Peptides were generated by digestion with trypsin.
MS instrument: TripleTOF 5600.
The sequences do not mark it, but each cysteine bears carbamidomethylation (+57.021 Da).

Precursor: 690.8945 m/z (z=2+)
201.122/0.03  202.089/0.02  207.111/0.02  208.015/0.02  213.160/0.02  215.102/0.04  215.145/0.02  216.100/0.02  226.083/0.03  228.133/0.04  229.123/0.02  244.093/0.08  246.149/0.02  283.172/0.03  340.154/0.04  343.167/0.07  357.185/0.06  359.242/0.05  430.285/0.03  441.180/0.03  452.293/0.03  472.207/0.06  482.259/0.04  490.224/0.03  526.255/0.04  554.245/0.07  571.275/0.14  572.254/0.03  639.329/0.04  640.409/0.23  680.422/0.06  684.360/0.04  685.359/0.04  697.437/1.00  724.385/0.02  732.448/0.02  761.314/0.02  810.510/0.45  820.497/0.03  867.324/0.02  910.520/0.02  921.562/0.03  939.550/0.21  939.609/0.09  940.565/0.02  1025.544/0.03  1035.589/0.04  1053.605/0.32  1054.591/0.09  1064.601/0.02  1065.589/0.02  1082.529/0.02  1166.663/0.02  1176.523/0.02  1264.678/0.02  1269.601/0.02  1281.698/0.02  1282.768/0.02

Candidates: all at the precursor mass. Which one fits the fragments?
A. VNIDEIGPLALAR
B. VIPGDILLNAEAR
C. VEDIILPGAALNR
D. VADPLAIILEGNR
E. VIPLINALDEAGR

A fits best. Matched fragment ions of the b and y series: 10 for A, 3 for B, 1 for C, 2 for D and 2 for E.

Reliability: almost certain, 99%
Labelled peaks: 228.133 (NI internal); 359.242 (y3); 430.285 (y4); 472.207 (NIDE internal); 554.245 (b5-NH3); 571.275 (b5); 640.409 (y6); 680.422 (y7-NH3); 684.360 (b6); 697.437 (y7); 810.510 (y8); 921.562 (y9-H2O); 939.550 (y9); 1054.591 (y10); 1264.678 (y12-NH3); 1281.698 (y12)